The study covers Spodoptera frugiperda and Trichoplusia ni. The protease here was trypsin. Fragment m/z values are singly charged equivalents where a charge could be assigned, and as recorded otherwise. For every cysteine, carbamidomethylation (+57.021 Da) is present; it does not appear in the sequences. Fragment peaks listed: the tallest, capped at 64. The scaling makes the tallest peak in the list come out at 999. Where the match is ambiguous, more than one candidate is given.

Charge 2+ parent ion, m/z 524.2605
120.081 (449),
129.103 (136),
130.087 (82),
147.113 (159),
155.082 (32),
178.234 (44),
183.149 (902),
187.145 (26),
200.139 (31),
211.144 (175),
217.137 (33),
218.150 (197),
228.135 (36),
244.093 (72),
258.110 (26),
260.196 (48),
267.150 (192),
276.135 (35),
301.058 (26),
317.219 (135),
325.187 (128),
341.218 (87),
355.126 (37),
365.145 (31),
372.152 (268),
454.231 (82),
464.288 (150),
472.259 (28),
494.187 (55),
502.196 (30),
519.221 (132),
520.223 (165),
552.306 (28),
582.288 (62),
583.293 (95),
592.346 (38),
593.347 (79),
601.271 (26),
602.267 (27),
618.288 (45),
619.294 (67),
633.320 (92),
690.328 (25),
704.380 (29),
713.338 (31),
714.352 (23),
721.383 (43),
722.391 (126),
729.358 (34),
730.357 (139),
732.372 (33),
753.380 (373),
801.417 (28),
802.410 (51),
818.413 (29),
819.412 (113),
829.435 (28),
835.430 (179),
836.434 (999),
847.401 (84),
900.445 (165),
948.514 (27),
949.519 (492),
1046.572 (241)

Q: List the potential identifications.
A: FFSNYELK
Confidence: 98%

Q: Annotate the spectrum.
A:
y1	147.113
y2	260.196
y4	552.306
y6	753.380
y7	900.445
y1-H2O	129.103
y1-NH3	130.087
a2	267.150
F immonium	120.081

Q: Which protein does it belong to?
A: Zinc finger protein 583-like isoform X3 (LOC113505461, A0A7E5WT45, Trichoplusia ni), residues 537 to 544.

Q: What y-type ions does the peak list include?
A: y1, y2, y4, y6 and y7.

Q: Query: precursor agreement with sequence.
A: Error in ppm: -0.8 (calculated m/z 524.2609).